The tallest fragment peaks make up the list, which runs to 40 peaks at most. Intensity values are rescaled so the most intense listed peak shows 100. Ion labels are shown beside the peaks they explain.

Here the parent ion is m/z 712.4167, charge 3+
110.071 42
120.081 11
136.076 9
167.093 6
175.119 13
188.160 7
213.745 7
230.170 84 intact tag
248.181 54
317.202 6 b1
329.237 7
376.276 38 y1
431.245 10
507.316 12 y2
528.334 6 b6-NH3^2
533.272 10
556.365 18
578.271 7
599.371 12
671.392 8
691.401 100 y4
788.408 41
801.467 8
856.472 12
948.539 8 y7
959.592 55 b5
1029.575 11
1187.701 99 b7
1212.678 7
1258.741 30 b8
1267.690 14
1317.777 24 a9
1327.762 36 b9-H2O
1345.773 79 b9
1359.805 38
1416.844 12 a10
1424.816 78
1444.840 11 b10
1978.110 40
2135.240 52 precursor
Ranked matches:
1. [TMT6plex]-SLK[TMT6plex]GDLDASVPSMK[TMT6plex] [0.99]
Modifications: a TMT 6/10/11-plex tag on the N-terminus, a TMT 6/10/11-plex tag on K3 and a TMT 6/10/11-plex tag on K14; Elemental formula: C85[13C]12H166N19[15N]3O28S; Mass error: +0.3 ppm; Matched intensity: 58%; Bond coverage: 8 of 13; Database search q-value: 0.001; Protein match: Neuroblast differentiation-associated protein AHNAK (AHNAK, Q09666); Measured neutral mass: 2134.228 Da

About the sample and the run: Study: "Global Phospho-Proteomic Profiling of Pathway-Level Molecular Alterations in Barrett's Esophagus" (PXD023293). organism=Homo sapiens. Proteins were proteolysed with trypsin. Acquired on Q Exactive HF-X. Fragment peaks have been charge-reduced to 1+ wherever their charge could be determined.